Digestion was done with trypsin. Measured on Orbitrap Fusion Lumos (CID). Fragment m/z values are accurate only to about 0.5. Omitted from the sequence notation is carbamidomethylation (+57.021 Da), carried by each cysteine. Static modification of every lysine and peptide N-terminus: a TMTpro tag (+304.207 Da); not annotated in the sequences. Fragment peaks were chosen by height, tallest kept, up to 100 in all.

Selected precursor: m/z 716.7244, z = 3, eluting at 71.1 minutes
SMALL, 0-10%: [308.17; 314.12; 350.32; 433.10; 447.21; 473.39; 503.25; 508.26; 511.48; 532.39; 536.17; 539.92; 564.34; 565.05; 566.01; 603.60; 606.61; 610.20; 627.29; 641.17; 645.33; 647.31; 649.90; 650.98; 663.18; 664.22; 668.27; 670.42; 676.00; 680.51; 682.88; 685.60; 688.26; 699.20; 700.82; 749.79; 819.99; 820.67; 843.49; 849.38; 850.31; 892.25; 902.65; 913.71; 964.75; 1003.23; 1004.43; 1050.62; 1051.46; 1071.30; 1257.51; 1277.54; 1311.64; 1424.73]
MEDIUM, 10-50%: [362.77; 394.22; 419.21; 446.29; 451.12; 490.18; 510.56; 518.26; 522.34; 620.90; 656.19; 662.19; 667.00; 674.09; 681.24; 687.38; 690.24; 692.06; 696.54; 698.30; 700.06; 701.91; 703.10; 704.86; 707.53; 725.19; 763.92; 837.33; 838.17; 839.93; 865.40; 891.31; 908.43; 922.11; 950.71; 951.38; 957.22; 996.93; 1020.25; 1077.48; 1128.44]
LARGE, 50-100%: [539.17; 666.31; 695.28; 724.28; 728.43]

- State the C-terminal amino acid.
  It is arginine (R).

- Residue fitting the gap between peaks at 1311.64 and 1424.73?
  Between the peaks lies a gap of 113.09, matching leucine or isoleucine (L/I), for which the residue mass is 113.08.

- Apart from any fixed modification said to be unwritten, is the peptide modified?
  No, there is none to report.

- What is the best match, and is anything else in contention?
    NVPIYEGYALPHAIMR (0.99)

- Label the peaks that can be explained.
  314.12	y5(2+)
362.77	y6(2+)
419.21	b1 or y3
490.18	y4
518.26	b2
536.17	y9(2+)
539.17	b7(2+)
565.05	y10(2+)
610.20	y5-NH3
620.90	b8(2+)
627.29	y5
647.31	b9-H2O(2+)
656.19	b9(2+)
701.91	y12-H2O(2+)
724.28	y6
725.19	y6 iso1
728.43	b4
837.33	y7
838.17	y7 iso1
865.40	y15(2+) or b13(2+)
891.31	b5 or y8-NH3
908.43	y8
922.11	b14(2+)
1077.48	b7
1128.44	y10
1257.51	y11
1311.64	b9
1424.73	b10